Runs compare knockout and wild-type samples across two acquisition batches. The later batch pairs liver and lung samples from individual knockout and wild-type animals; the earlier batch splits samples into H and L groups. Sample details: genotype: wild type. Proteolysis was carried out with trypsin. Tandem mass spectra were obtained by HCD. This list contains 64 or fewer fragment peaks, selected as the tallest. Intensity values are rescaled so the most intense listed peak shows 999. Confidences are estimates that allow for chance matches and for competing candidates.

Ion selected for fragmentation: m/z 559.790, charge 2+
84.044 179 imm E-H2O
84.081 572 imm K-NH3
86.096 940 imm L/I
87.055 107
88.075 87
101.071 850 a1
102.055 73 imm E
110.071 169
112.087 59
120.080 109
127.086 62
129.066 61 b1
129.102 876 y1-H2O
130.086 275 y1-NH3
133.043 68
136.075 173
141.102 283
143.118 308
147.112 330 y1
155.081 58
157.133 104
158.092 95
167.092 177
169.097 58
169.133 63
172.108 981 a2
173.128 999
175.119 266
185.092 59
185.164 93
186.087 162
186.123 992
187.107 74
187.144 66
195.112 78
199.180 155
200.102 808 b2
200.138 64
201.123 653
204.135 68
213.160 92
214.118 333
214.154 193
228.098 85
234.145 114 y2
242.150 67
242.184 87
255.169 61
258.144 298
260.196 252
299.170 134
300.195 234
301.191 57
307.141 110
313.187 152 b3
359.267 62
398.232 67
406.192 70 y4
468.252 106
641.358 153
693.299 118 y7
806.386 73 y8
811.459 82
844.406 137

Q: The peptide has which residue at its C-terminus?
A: Lysine [K].

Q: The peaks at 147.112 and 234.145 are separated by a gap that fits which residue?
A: Measured gap 87.033 versus residue mass 87.032: a match to serine (S).

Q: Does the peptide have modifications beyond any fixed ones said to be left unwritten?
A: Yes, record carbamidomethylation on the N-terminus.

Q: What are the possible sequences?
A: {"(+57.02)-AAIISAEGDSK": "85%"}